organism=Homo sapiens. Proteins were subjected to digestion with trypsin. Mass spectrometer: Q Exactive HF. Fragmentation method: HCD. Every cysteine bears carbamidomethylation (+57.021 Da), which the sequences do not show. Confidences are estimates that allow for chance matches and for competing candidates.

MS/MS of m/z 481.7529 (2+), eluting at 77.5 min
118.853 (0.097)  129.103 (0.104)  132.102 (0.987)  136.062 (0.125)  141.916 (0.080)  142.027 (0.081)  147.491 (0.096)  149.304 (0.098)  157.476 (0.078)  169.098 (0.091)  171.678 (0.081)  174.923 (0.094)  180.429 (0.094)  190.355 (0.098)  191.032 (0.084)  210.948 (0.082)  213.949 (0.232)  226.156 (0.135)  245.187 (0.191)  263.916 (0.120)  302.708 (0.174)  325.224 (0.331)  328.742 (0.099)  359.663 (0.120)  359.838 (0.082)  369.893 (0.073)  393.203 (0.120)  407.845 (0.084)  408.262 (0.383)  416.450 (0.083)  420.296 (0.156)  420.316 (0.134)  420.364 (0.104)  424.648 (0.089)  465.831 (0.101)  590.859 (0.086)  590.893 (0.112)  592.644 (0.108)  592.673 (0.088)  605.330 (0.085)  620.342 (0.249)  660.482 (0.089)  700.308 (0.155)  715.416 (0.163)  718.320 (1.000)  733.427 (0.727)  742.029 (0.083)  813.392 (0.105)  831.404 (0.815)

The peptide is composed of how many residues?
Number of residues: 8.

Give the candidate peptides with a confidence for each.
KPVT(+79.97)PDLL 99%

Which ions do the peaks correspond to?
{"b6": 718.320, "y1": 132.102, "b7": 831.404, "b7-H3PO4": 733.427, "b4-H3PO4": 408.262, "b3": 325.224, "b6-H3PO4": 620.342, "y2": 245.187, "b6-H2O": 700.308, "b2": 226.156, "b6 2+": 359.663, "b7-H2O": 813.392}

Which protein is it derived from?
Sodium-dependent proline transporter (SLC6A7, Q99884), residues 11 to 18.

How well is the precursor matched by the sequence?
With a calculated m/z of 481.7516, the error comes to +2.8 ppm.